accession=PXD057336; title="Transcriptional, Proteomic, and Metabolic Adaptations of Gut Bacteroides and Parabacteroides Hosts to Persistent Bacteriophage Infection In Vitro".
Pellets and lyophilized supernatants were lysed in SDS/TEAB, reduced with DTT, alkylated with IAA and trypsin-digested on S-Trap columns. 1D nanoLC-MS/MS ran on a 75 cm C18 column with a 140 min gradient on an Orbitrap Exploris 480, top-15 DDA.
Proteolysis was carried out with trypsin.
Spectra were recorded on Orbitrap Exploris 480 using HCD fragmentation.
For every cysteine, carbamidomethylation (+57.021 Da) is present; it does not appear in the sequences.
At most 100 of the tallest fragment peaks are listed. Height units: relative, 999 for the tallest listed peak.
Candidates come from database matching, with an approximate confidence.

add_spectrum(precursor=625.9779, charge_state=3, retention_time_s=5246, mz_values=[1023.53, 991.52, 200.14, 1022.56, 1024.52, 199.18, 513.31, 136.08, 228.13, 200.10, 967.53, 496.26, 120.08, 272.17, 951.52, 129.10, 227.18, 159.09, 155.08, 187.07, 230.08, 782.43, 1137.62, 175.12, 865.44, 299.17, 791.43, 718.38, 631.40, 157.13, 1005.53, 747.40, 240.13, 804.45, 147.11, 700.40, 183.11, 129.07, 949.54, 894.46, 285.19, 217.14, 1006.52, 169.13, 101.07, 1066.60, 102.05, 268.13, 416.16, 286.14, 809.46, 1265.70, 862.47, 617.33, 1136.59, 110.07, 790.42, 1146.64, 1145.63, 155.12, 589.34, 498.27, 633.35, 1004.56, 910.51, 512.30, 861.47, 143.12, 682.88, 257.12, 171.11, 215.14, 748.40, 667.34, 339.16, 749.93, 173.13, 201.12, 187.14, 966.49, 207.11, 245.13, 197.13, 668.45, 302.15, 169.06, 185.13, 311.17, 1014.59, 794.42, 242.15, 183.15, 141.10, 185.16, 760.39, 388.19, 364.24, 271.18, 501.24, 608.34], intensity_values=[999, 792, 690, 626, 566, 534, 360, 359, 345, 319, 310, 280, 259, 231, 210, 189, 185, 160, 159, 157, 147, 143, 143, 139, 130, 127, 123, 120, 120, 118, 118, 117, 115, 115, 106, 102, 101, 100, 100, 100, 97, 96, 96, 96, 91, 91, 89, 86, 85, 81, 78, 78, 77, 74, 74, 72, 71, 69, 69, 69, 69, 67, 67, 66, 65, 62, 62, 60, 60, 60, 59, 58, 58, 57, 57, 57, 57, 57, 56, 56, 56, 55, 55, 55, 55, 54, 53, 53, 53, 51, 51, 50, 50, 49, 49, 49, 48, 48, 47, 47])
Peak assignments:
- y1 +R, 175.12
- y6, 747.40
- y7 +F, 894.46
- y8 +P, 991.52
- y8++, 496.26
- y11++ +DNI, 667.34
- y12++ +W, 760.39
- b2 +EG, 187.07
- b3 +V, 286.14
- y3-NH3++, 200.14
- y4-H2O, 513.31
- y15-NH3++, 865.44
- b2-H2O, 169.06
- b3-H2O, 268.13
- b4-H2O, 339.16
- a1, 102.05
- int GVA, 228.13
- int WDN, 416.16
- imm(F), 120.08
- imm(W), 159.09
Sequence: EGVAWDNIPFTDDLKR
Match confidence: firm
Monoisotopic mass: 1874.9163 Da | Precursor mass error: -2.3 ppm | Matched intensity: 29% | Bonds covered: 8 of 15 | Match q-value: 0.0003 | Residues whose order the peaks leave open: E1-G2, D6-I8, T11-K15
Further peaks fit a co-eluting peptide: GAAIGAAVGAAVGTGAGVAIGHK/3 at m/z 626.02, with b2 129.07, y1 147.11, b3 200.10, y9 809.46, y10 910.51, y11 967.53, y12 1066.60, y15 1265.70